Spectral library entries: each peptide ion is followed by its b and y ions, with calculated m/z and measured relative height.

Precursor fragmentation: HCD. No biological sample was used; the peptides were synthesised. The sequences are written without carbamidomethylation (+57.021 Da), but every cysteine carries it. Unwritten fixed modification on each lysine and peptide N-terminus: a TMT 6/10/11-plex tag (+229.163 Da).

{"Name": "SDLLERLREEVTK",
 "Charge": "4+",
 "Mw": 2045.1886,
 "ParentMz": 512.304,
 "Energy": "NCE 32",
 "msms": [[239.165, 2, "y2++"], [376.276, 8, "y1"], [404.914, 3, "b8+++"], [420.593, 10, "y8+++"], [432.229, 39, "b2"], [447.928, 4, "b9+++"], [472.274, 3, "b6++"], [477.323, 17, "y2"], [490.942, 15, "b10+++"], [495.793, 1, "y6++"], [501.302, 12, "y10+++"], [523.965, 3, "b11+++"], [538.996, 100, "y11+++"], [545.313, 11, "b3"], [552.335, 5, "y7++"], [557.647, 2, "b12+++"], [576.392, 6, "y3"], [658.397, 2, "b4"], [705.434, 2, "y4"], [787.440, 2, "b5"]]}

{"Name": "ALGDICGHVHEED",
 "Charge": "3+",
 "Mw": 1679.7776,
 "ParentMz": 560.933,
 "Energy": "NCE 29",
 "msms": [[134.045, 17, "y1"], [263.087, 7, "y2"], [301.207, 4, "b1"], [383.162, 5, "y6++"], [392.130, 4, "y3"], [411.672, 6, "y7++"], [414.291, 5, "b2"], [471.313, 8, "b3"], [491.688, 15, "y8++"], [527.271, 31, "b8++"], [529.189, 13, "y4"], [548.230, 18, "y9++"], [576.805, 19, "b9++"], [586.340, 100, "b4"], [628.257, 6, "y5"], [645.335, 33, "b10++"], [699.424, 22, "b5"], [709.856, 21, "b11++"], [765.316, 4, "y6"], [774.377, 4, "b12++"], [822.338, 14, "y7"], [859.455, 3, "b6"], [916.476, 5, "b7"], [982.368, 9, "y8"], [1053.535, 2, "b8"], [1152.603, 2, "b9"]]}

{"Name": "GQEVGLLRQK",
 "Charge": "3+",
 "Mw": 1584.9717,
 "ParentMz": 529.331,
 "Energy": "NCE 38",
 "msms": [[287.192, 14, "b1"], [330.721, 5, "y3++"], [376.276, 100, "y1"], [387.263, 13, "y4++"], [415.250, 25, "b2"], [472.316, 5, "y6++"], [504.334, 66, "y2"], [521.850, 58, "y7++"], [541.830, 23, "b8++"], [544.293, 81, "b3"], [586.372, 10, "y8++"], [605.859, 14, "b9++"], [650.401, 5, "y9++"], [700.383, 77, "b5"], [813.467, 32, "b6"], [943.625, 5, "y6"], [1042.693, 3, "y7"]]}

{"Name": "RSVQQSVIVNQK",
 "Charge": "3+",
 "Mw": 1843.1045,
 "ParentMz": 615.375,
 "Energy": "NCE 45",
 "msms": [[193.639, 5, "b1++"], [237.155, 10, "b2++"], [286.690, 6, "b3++"], [350.719, 29, "b4++"], [359.226, 18, "y4++"], [376.276, 78, "y1"], [386.271, 14, "b1"], [414.748, 64, "b5++"], [458.264, 100, "b6++"], [504.334, 32, "y2"], [507.798, 30, "b7++"], [564.340, 7, "b8++"], [572.372, 13, "b3"], [618.377, 58, "y3"], [700.430, 29, "b4"], [717.446, 36, "y4"], [828.489, 17, "b5"], [830.530, 9, "y5"], [915.521, 34, "b6"], [1014.589, 19, "b7"], [1127.673, 7, "b8"]]}

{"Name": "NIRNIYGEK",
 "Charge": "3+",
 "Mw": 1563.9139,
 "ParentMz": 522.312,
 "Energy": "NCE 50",
 "msms": [[253.163, 14, "y2++"], [307.203, 27, "b3++"], [344.213, 100, "b1"], [364.224, 13, "b4++"], [376.276, 40, "y1"], [420.766, 3, "b5++"], [457.297, 46, "b2"], [502.298, 2, "b6++"], [505.318, 9, "y2"], [530.809, 1, "b7++"], [562.340, 40, "y3"], [611.361, 1, "y8++"], [613.398, 5, "b3"], [725.403, 20, "y4"], [727.441, 5, "b4"], [838.487, 3, "y5"], [840.525, 2, "b5"], [952.530, 2, "y6"]]}

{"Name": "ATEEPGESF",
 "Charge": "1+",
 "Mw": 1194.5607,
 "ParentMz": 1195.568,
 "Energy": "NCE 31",
 "msms": [[301.207, 14, "b1"], [402.255, 11, "b2"], [531.298, 47, "b3"], [536.235, 19, "y5"], [660.340, 100, "b4"], [757.393, 6, "b5"], [814.414, 9, "b6"], [943.457, 29, "b7"], [1030.489, 11, "b8"]]}

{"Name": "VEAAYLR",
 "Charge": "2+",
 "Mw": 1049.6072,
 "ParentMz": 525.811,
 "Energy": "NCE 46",
 "msms": [[175.119, 100, "y1"], [288.203, 9, "y2"], [329.239, 17, "b1"], [451.266, 4, "y3"], [458.281, 42, "b2"], [522.303, 5, "y4"], [529.318, 73, "b3"], [593.341, 19, "y5"], [600.355, 76, "b4"], [722.383, 9, "y6"], [763.419, 14, "b5"]]}

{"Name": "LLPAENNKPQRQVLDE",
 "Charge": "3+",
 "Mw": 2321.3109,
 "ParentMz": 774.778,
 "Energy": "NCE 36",
 "msms": [[148.060, 5, "y1"], [263.087, 12, "y2"], [343.254, 100, "b1"], [376.171, 3, "y3"], [456.338, 90, "b2"], [553.391, 1, "b3"], [624.428, 8, "b4"], [669.911, 60, "b8++"], [671.388, 5, "y9++"], [718.437, 1, "b9++"], [728.409, 5, "y10++"], [753.471, 12, "b5"], [759.400, 6, "y6"], [782.467, 6, "b10++"], [785.431, 13, "y11++"], [849.952, 2, "y12++"], [867.514, 3, "b6"], [885.471, 2, "y13++"], [887.458, 2, "y7"], [924.546, 3, "b12++"], [933.997, 40, "y14++"], [974.081, 4, "b13++"], [981.557, 4, "b7"], [984.511, 19, "y8"], [990.539, 15, "y15++"]]}

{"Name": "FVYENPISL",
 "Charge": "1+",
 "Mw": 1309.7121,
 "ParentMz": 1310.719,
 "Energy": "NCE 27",
 "msms": [[377.239, 11, "b1"], [429.271, 6, "y4"], [476.307, 26, "b2"], [543.314, 3, "y5"], [639.370, 23, "b3"], [768.413, 49, "b4"], [835.420, 2, "y7"], [882.456, 100, "b5"], [934.488, 2, "y8"], [979.509, 12, "b6"], [1092.593, 34, "b7"], [1179.625, 25, "b8"]]}

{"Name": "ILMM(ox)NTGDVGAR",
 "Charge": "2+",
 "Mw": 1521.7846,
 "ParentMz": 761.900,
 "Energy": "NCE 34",
 "msms": [[175.119, 31, "y1"], [246.156, 2, "y2"], [303.178, 6, "y3"], [343.254, 46, "b1"], [402.246, 100, "y4"], [456.338, 29, "b2"], [517.273, 2, "y5"], [574.294, 5, "y6"], [587.379, 18, "b3"], [675.342, 3, "y7"], [734.414, 4, "b4"], [789.385, 8, "y8"], [1067.461, 3, "y10"], [1121.553, 9, "b8"], [1180.545, 5, "y11"], [1348.680, 3, "b11"]]}

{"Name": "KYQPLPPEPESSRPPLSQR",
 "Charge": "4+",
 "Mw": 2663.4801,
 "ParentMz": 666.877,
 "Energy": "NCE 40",
 "msms": [[175.119, 19, "y1"], [294.218, 8, "b1++"], [303.178, 2, "y2"], [349.203, 3, "y6++"], [375.749, 15, "b2++"], [390.210, 2, "y3"], [418.558, 1, "y11+++"], [439.779, 100, "b3++"], [488.305, 18, "b4++"], [514.286, 12, "y9++"], [526.274, 4, "y14+++"], [544.847, 36, "b5++"], [578.807, 1, "y10++"], [587.428, 7, "b1"], [593.373, 3, "b6++"], [600.346, 5, "y5"], [627.333, 44, "y11++"], [656.703, 1, "b13+++"], [691.855, 4, "y12++"], [697.399, 34, "y6"], [706.421, 4, "b8++"], [740.381, 23, "y13++"], [750.491, 5, "b2"], [788.908, 49, "y14++"], [819.469, 1, "b10++"], [830.797, 1, "b18+++"], [845.450, 3, "y15++"], [878.550, 14, "b3"], [893.976, 13, "y16++"], [975.603, 1, "b4"], [1027.564, 1, "y9"], [1039.537, 2, "y18++"], [1088.687, 9, "b5"], [1253.660, 3, "y11"], [1479.755, 1, "y13"], [1576.808, 1, "y14"]]}

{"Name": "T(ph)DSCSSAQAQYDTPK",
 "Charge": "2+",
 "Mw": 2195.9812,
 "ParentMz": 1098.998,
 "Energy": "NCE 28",
 "msms": [[376.276, 19, "y1"], [411.184, 17, "b1"], [473.328, 64, "y2"], [526.211, 28, "b2"], [574.376, 100, "y3"], [613.243, 6, "b3"], [689.403, 16, "y4"], [852.466, 19, "y5"], [980.525, 12, "y6"], [1051.562, 17, "y7"], [1146.434, 10, "b8"], [1179.621, 7, "y8"], [1217.471, 9, "b9"], [1337.690, 7, "y10"], [1345.529, 10, "b10"], [1584.753, 8, "y12"], [1623.620, 29, "b12"], [1671.785, 17, "y13"]]}

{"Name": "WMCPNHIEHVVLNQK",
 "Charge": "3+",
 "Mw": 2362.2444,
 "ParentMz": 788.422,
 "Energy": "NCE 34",
 "msms": [[376.276, 39, "y1"], [416.250, 7, "b1"], [504.334, 27, "y2"], [528.241, 73, "b6++"], [533.832, 10, "y7++"], [547.290, 18, "b2"], [584.783, 30, "b7++"], [598.353, 6, "y8++"], [618.377, 53, "y3"], [649.305, 77, "b8++"], [654.896, 6, "y9++"], [707.321, 27, "b3"], [717.834, 91, "b9++"], [731.461, 67, "y4"], [816.902, 25, "b11++"], [828.973, 9, "y12++"], [830.530, 100, "y5"], [873.445, 11, "b12++"], [918.416, 43, "b5"], [929.598, 31, "y6"], [1055.475, 22, "b6"], [1066.657, 22, "y7"], [1168.559, 9, "b7"], [1195.700, 20, "y8"]]}

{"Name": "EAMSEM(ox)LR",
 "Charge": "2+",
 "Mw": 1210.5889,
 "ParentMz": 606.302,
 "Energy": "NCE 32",
 "msms": [[175.119, 67, "y1"], [359.213, 33, "b1"], [561.290, 67, "b3"], [777.365, 100, "b5"], [924.400, 33, "b6"]]}